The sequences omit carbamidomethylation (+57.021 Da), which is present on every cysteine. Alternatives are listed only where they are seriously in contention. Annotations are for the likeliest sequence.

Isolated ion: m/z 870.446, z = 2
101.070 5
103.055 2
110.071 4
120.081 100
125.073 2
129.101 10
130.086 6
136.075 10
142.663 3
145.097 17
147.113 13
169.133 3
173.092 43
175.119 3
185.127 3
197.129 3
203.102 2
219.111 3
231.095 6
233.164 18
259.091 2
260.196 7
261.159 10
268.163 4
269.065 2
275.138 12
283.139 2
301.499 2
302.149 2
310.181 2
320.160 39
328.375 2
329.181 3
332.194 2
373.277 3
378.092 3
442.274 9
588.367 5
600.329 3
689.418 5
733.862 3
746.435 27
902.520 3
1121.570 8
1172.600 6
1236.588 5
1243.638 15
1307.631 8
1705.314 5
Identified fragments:
y1	147.113
y2	260.196
y3	373.277
y6	588.367
y7	689.418
y8	746.435
y11	1121.570
y13	1307.631
b2	173.092
b3	320.160
y1-H2O	129.101
y1-NH3	130.086
b3-H2O	302.149
a2	145.097
IA internal	185.127
AF internal	219.111
FI-CO internal	233.164
FI internal	261.159
LGTG internal	329.181
AFI internal	332.194
DDM(+15.99) internal	378.092
immonium F	120.081
Candidate sequences:
  TAFIADDM(+15.99)LGTGGTLLK: 50%
  TAFLADDM(+15.99)LGTGGTLLK: 50%
I/L variants: identical fragment masses.
Precursor neutral mass: 1738.877 Da

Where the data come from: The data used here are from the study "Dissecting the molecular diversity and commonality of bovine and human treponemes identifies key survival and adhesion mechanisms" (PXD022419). Conditions of this sample: material: cell pellet. The proteins underwent trypsin digestion. The instrument in this experiment was Q Exactive.